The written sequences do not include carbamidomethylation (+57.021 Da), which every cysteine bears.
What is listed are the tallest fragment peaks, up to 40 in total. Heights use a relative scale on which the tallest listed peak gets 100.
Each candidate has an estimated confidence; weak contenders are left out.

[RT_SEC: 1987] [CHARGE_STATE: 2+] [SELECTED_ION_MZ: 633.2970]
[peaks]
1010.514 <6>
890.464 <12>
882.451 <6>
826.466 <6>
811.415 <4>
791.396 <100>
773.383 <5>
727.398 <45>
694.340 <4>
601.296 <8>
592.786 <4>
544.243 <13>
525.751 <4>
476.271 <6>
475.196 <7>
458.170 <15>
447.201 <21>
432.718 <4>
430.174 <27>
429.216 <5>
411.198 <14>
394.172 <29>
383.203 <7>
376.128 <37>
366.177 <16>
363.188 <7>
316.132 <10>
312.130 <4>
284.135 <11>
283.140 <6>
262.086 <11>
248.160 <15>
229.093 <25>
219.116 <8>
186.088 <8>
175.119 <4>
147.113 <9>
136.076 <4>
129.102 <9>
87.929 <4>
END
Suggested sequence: GGNM(ox)VPAM(ox)IDTK
ID confidence: 0.99
Modified residues: oxidation on M4 and oxidation on M8
Error: +0.2 ppm
Backbone bonds with an ion: 8 of 11
Protein match: Manganese stabilising protein (PsbO, D8LG03)
Protein positions: 136-147
Taxon: Ectocarpus siliculosus
Neutral mass: 1264.579 Da
Ion assignments: y1-H2O = 129.102, y1 = 147.113, b3 = 229.093, y2 = 248.160, internal NM(ox) = 262.086, b4-CH4SO = 312.130, internal PAM(ox) = 316.132, y3 = 363.188, b4 = 376.128, b5-CH4SO = 411.198, internal PAM(ox)I = 429.216, a5 = 447.201, b5-NH3 = 458.170, b5 = 475.196, y4 = 476.271, internal PAM(ox)ID = 544.243, parent-CH4SO²⁺ = 601.296, y6 = 694.340, y7-CH4SO = 727.398, y7-H2O = 773.383, y7 = 791.396, y8-CH4SO = 826.466, y8 = 890.464
Further peaks fit a co-eluting peptide: AGGAGAASTDVVYK/2 at m/z 633.82, with b3 = 186.088, y7 = 811.415, y8 = 882.451, y10 = 1010.514

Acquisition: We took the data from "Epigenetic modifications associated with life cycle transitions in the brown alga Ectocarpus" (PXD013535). Source organism: Ectocarpus siliculosus. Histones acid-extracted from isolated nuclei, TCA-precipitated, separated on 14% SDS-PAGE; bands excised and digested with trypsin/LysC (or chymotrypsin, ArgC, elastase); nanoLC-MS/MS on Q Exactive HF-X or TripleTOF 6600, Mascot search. Experimental condition: strain: Ec32; material: histones from isolated nuclei; extract: acid-extracted histones, SDS-PAGE gel band, protease digest. Proteolysis was carried out with trypsin. Fragmentation by HCD; spectra measured on Q Exactive HF-X.